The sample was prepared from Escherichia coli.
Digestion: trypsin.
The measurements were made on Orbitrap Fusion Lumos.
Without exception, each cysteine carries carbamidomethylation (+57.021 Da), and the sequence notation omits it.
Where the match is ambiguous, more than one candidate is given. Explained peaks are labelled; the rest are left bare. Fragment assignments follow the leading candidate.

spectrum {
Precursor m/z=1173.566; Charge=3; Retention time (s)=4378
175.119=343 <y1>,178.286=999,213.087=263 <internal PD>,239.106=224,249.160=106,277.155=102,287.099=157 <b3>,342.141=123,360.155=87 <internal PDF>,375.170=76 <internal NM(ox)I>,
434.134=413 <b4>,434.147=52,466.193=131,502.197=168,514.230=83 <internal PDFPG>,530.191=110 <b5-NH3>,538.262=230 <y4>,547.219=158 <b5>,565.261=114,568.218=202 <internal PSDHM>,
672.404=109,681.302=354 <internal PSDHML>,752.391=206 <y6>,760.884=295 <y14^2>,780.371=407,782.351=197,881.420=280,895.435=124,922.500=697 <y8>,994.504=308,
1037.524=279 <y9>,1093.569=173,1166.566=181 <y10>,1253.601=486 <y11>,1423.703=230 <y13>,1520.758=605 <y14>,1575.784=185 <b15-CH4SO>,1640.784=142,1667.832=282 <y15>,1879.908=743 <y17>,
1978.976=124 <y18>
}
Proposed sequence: GDNM(ox)IVLTPSDHMLVPDFPGLSEDGITITFDR - probable, 90%
Calculated monoisotopic mass: 3517.6745 Da
Backbone bonds with an ion: 15 of 31
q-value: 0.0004
Protein: RNA polymerase-associated protein RapA (rapA, P60241)